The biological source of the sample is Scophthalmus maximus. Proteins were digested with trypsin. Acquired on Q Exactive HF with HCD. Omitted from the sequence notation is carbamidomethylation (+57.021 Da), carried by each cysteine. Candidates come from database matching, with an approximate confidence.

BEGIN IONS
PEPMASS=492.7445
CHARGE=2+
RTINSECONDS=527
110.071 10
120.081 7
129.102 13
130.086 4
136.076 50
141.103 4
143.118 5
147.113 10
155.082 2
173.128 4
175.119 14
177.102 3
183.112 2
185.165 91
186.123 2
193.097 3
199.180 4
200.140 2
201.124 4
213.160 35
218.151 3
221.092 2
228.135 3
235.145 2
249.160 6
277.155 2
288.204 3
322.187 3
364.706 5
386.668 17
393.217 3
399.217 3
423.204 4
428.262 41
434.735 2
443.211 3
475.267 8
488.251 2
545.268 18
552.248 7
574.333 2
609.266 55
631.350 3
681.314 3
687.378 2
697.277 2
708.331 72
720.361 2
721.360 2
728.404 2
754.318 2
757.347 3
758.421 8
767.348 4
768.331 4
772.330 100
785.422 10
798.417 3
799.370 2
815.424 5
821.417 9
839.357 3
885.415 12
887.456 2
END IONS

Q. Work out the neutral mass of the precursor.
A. Mass (neutral) 983.474 Da, computed as (m/z − 1.00728) × 2.

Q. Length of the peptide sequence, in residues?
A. The peptide is 8 residues long.

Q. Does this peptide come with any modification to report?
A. Yes, namely oxidation on M6.

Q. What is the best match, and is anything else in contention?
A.
1) VLYGEM[+15.9949]TR (0.99)

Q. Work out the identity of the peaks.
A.
ion	m/z
imm. Y	136.076
y1	175.119
a2	185.165
int. YG-CO	193.097
b2	213.160
int. YG	221.092
int. LY-CO	249.160
int. LY	277.155
y6^2	386.668
y3	423.204
y7^2	443.211
y5-CH4SO	545.268
y4	552.248
y5	609.266
y6-CH4SO	708.331
y6-H2O	754.318
y6	772.330
y7-CH4SO	821.417
y7	885.415
Likely also present: VTGPGVGSGVR (2+, m/z 493.28): b2 201.124, y6 574.333, y7 631.350, y8 728.404, y9 785.422